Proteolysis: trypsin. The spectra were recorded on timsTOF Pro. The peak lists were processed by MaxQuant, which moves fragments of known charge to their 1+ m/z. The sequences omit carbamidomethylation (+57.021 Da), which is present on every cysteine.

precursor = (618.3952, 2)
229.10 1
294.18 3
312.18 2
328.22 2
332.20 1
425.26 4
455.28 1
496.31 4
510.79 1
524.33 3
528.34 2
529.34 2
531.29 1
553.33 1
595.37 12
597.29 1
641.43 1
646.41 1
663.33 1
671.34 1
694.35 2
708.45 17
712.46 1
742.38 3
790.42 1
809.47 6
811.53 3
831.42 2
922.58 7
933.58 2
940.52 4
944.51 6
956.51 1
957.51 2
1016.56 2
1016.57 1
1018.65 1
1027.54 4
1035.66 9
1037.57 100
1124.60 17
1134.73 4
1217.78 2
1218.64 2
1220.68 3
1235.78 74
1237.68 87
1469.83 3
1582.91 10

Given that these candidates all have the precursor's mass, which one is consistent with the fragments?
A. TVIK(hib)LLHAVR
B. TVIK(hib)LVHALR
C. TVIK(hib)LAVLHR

C, which is TVIK(hib)LAVLHR. Totals of matched b and y ions: 7 for A, 7 for B and 12 for C.

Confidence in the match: 0.90
Labelled peaks: {"y2 +HR": 312.18, "y3 +L": 425.26, "y4 +V": 524.33, "y5 +A": 595.37, "y6 +L": 708.45, "y7 +K(hib)": 922.58, "y8 +I": 1035.66, "y9 +V": 1134.73, "b4": 528.34, "b5 +L": 641.43, "b6 +A": 712.46, "b7 +V": 811.53, "y8-NH3": 1018.65, "p": 1235.78}